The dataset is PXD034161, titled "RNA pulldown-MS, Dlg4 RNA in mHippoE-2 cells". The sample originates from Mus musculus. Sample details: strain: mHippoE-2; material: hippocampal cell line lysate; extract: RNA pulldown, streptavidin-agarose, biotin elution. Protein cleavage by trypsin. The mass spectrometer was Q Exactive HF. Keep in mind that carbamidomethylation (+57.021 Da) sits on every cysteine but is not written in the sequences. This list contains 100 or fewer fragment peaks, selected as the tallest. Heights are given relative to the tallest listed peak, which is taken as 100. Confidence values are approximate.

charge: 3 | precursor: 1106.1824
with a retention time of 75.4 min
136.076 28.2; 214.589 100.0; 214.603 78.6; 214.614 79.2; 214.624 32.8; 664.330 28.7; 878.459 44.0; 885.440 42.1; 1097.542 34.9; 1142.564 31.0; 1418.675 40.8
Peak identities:
m/z 664.330: y6
m/z 878.459: y8 +LT
m/z 1142.564: y10 +TY
m/z 885.440: b8
m/z 136.076: Y immonium
Likeliest peptide: HSEFLSIAGTTTSDYSTTSSTTYLTSLDSSR
Estimated probability: 60%
Observed mass: 3315.525 Da